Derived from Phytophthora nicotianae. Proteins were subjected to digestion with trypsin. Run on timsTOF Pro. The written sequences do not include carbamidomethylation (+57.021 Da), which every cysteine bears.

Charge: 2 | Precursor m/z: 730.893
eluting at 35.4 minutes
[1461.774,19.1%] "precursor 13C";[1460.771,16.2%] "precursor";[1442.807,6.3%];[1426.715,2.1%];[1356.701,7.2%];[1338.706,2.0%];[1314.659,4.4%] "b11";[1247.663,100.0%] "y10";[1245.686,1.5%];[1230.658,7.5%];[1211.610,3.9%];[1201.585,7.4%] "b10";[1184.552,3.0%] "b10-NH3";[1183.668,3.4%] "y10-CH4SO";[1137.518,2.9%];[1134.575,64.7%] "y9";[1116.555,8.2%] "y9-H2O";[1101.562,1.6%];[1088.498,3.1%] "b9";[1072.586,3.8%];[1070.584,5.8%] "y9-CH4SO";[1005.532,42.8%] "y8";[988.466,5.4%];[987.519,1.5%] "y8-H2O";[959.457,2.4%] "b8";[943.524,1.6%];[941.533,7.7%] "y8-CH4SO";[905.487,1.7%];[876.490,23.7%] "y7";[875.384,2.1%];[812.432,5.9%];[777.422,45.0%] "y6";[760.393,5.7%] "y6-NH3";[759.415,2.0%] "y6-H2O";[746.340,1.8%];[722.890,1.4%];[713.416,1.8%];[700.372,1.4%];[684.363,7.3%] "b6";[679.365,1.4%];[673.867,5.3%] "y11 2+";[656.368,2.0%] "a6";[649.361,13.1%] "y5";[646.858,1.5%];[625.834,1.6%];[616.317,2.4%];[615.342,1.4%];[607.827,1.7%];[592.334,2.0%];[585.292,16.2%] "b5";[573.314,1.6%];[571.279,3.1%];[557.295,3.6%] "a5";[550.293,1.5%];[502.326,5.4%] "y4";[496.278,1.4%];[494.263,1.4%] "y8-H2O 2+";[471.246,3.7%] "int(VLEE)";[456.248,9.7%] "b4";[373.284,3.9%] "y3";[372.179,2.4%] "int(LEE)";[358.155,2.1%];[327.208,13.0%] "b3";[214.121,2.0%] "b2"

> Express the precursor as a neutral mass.
That works out to 1459.771 Da: (m/z − 1.00728) × 2.

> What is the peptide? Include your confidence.
NVLEEVQM[Oxidation]ELIK [99%]

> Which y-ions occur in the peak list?
y3, y4, y5, y6, y7, y8, y9, y10 and y11.

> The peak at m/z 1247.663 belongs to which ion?
For m/z 1247.663, the assignment is y10: the last 10 residues (LEEVQMELIK), charge 1+.

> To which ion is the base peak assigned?
The ion y10 gives the peak at m/z 1247.663; it corresponds to the last 10 residues (LEEVQMELIK), charge 1+.